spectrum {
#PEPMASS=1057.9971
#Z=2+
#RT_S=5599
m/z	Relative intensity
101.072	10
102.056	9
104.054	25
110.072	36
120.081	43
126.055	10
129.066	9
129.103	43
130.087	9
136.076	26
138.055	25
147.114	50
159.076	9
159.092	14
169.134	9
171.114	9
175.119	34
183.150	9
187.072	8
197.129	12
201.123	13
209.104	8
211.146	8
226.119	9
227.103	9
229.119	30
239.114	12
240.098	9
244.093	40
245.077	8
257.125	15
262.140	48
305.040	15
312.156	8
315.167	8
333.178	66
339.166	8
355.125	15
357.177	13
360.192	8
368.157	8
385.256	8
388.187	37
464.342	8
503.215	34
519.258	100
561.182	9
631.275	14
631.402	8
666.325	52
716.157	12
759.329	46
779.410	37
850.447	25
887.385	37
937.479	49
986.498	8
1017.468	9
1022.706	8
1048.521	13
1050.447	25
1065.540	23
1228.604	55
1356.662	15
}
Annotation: 147.11 is y1, 262.14 is y2, 333.18 is y3, 519.26 is y4, 666.33 is y5, 779.41 is y6, 850.45 is y7, 937.48 is y8, 1065.54 is y9, 1228.60 is y10, 1356.66 is y11, 388.19 is b3, 503.22 is b4, 631.28 is b5, 759.33 is b6, 887.39 is b7, 1050.45 is b8, 129.10 is y1-H2O, 130.09 is y1-NH3, 315.17 is y3-H2O, 1048.52 is y9-NH3, 360.19 is a3, 159.08 is internal SA, 187.07 is internal AD, 201.12 is internal LD-CO, 229.12 is internal LD, 244.09 is internal DQ, 257.13 is internal QQ, 357.18 is internal LDQ, 101.07 is immonium Q, 120.08 is immonium F, 136.08 is immonium Y, 159.09 is immonium W
Candidate: (pyro)-QYLDQQQYQSALFWADK - very high, 99%
Mods: cyclisation to pyroglutamate on the N-terminus
Chemical formula: C98H135N23O30
Theoretical neutral mass: 2113.9745 Da
Mass error: +2.4 ppm
Protein: Cell division cycle protein 16 homolog (CDC16, Q13042)
Residues: 12-28
Protein's organism: Homo sapiens
Observed mass: 2113.980 Da

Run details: Derived from Homo sapiens. The sample: material: kidney tissue; method: LC-MS/MS, Q Exactive HF. enzyme=trypsin. Ion dissociation was performed by HCD.